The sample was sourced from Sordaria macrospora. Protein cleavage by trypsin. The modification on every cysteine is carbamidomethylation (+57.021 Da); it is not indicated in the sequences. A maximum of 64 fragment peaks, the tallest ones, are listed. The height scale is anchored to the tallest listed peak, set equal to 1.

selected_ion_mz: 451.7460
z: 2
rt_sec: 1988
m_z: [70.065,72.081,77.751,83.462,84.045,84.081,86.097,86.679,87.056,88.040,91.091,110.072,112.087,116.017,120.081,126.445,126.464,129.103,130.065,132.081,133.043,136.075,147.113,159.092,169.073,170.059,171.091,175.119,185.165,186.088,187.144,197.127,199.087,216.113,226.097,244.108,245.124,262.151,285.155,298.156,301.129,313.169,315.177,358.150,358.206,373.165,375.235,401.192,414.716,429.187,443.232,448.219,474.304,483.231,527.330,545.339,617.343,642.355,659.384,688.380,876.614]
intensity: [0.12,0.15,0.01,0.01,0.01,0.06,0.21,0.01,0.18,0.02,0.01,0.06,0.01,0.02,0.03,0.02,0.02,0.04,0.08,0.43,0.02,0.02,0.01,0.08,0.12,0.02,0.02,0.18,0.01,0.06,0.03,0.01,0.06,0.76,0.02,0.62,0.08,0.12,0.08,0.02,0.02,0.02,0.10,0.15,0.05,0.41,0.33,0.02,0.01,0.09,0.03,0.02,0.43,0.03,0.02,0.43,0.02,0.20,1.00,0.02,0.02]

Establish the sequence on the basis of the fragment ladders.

Converting the precursor at m/z 451.7460 (2+) to neutral mass gives 901.477 Da.

Beginning at water plus a proton (19.018), read the y ions from the C-terminus:
y1 175.119: +156.101 = R
y2 262.151: +87.032 = S
y3 375.235: +113.084 = L/I
y4 474.304: +99.069 = V
y5 545.339: +71.035 = A
y6 659.384: +114.045 = N
Remainder from the last y ion to MH+: 243.10 = possibly D + Q, or E + N, or G + W

b series, read from the N-terminus, starting from a proton (1.007):
b2 244.108: +243.101 = possibly D + Q, or E + N, or G + W
b3 358.150: +114.042 = N
b4 429.187: +71.037 = A

Putting the steps together: [243.101 Da]NAVLSR. This is not a full sequence. Leu and Ile weigh the same, so both are written L.

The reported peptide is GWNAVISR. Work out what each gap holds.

243.101: GW, 243.101 by calculation
Calculated mass 901.477 Da; observed 901.477 Da.

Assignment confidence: very high, 99%
Labelled peaks: y1 (175.119) | y2 (262.151) | y3 (375.235) | y4 (474.304) | y5 (545.339) | y6 (659.384) | b2 (244.108) | b3 (358.150) | b4 (429.187) | y2-NH3 (245.124) | y3-NH3 (358.206) | y5-H2O (527.330) | y6-NH3 (642.355) | b2-H2O (226.097) | a2 (216.113) | a4 (401.192) | prec-NH3²⁺ (443.232) | internal NA (186.088) | internal NAV (285.155) | internal WN (301.129) | immonium V (72.081) | immonium L/I (86.097) | immonium N (87.056) | immonium R-NH3 (112.087) | immonium W (159.092)